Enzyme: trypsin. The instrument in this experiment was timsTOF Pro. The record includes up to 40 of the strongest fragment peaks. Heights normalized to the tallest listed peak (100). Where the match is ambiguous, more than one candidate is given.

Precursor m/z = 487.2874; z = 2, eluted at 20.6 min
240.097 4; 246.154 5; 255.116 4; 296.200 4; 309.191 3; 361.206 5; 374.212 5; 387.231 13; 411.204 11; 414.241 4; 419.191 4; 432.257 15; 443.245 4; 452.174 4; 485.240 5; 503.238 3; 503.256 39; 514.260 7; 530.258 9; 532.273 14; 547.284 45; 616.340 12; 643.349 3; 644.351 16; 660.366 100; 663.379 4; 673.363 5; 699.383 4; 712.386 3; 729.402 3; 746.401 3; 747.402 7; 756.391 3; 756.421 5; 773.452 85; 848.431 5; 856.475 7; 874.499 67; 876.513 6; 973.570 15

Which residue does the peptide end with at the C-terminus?
That is lysine (K).

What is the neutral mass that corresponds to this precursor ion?
972.560 Da, calculated as (m/z − 1.00728) × 2.

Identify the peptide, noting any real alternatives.
VTILDREK - near certain

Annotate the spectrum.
{"b3-H2O": 296.200, "y6 2+": 387.231, "y3": 432.257, "internal-LDRE": 514.260, "y4-NH3": 530.258, "y4": 547.284, "y5-NH3": 643.349, "y5": 660.366, "y6-NH3": 756.421, "y6": 773.452, "y7": 874.499, "parent": 973.570}

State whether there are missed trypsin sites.
The sequence shows 1: after R6.

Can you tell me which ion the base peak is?
The peak at m/z 660.366 is the ion y5, which here means the last 5 residues (LDREK), charge 1+.